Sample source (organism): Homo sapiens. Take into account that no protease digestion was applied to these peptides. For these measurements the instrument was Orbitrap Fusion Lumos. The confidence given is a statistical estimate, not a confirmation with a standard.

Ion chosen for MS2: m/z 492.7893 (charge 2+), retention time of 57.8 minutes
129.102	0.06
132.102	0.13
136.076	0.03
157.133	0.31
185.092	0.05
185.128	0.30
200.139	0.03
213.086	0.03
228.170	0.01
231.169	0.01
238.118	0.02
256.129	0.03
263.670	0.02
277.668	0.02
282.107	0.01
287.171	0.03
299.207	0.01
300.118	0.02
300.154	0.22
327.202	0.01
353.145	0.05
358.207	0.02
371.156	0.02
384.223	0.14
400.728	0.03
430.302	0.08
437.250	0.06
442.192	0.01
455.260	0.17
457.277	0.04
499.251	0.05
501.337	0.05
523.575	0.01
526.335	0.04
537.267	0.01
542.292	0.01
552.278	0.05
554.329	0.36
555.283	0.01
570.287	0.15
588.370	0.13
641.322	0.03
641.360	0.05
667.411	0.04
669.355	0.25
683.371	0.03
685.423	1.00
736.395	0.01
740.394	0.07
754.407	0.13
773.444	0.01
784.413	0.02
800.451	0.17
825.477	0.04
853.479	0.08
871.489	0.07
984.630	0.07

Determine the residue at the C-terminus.
That is leucine or isoleucine (L/I).

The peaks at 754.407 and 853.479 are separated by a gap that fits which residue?
The spacing of 99.072 matches valine (V), whose residue mass is 99.068.

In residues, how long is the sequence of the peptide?
It contains 10 residues.

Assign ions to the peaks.
132.102,y1
231.169,y2
430.302,y4
501.337,y5
588.370,y6
685.423,y7
800.451,y8
400.728,y8²⁺
871.489,y9
185.128,b2
300.154,b3
555.283,b6
683.371,b7
754.407,b8
853.479,b9
667.411,y7-H2O
537.267,b6-H2O
736.395,b8-H2O
157.133,a2
825.477,a9
185.092,int. PS
200.139,int. AK
213.086,int. DP
238.118,int. PSA-H2O
256.129,int. PSA
282.107,int. DPS-H2O
287.171,int. SAK
299.207,int. KAV
300.118,int. DPS
358.207,int. SAKA
371.156,int. ADPS
384.223,int. PSAK
455.260,int. PSAKA
554.329,int. PSAKAV

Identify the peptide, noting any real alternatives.
LADPSAKAVL
Est. probability: 0.99

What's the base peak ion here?
The ion at m/z 685.423 is y7, corresponding to the last 7 residues (PSAKAVL), charge 1+.